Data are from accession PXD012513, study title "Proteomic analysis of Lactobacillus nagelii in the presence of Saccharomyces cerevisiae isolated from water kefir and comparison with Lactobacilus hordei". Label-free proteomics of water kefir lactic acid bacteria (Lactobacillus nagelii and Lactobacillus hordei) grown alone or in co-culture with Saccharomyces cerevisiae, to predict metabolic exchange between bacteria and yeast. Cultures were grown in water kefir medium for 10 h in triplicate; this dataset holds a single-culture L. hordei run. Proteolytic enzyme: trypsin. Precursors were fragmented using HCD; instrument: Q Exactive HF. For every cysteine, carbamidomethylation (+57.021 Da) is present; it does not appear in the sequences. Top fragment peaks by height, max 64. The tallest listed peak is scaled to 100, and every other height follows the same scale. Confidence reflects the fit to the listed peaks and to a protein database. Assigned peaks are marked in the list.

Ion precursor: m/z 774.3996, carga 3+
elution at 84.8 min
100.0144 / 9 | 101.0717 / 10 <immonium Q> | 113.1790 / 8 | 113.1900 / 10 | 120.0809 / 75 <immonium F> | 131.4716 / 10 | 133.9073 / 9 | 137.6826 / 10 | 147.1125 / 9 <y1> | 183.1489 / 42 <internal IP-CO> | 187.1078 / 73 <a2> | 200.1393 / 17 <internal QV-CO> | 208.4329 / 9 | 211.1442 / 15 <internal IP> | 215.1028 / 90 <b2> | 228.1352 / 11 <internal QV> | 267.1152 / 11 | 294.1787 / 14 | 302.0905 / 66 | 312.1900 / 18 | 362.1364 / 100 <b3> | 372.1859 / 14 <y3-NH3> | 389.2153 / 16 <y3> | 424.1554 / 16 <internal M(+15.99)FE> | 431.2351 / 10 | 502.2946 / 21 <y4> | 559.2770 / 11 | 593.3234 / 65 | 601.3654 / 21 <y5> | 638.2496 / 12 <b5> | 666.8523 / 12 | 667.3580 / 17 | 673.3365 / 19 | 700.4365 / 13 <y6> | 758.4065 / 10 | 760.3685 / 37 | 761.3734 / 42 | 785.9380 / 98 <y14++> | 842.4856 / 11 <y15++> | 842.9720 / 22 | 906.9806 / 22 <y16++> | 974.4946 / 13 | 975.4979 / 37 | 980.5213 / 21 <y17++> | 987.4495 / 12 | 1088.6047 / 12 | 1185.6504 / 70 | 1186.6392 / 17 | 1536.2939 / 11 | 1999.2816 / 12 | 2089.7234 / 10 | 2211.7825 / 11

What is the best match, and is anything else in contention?
DVM(+15.99)FEIPSRTDVSQVVINQK (prob. 0.99)

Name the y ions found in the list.
y1, y3, y4, y5, y6, y14, y15, y16 and y17.

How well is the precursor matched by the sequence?
The calculated m/z is 774.3984, so the error is +1.6 ppm.